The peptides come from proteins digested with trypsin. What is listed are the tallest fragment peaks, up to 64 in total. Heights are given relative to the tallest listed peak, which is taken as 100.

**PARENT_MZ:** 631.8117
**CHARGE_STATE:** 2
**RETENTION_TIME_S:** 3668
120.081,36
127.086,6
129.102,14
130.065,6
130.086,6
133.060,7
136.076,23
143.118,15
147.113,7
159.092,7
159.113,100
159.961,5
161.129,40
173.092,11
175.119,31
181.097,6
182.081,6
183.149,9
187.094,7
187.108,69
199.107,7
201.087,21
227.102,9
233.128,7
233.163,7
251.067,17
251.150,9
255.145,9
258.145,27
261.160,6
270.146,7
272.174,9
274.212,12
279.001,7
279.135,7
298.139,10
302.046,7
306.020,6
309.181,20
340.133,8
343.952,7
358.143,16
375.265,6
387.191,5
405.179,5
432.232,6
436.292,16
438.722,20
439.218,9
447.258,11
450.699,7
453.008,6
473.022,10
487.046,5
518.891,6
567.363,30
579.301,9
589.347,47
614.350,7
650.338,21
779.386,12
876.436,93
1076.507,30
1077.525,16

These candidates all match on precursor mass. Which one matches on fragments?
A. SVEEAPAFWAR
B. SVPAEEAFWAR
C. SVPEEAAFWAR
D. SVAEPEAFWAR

SVAEPEAFWAR (D). Matching the b and y ions to the spectrum gives 6 for A, 7 for B, 6 for C and 11 for D.

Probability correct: 0.99
Annotation:
y1: 175.12
y3: 432.23
y4: 579.30
y5: 650.34
y6: 779.39
y7: 876.44
y7++: 438.72
y9: 1076.51
b2: 187.11
b3: 258.15
b4: 387.19
a2: 159.11
internal-AE-CO: 173.09
internal-EP-CO: 199.11
internal-AE: 201.09
internal-EP: 227.10
internal-AEP: 298.14
immonium F: 120.08
immonium W: 159.09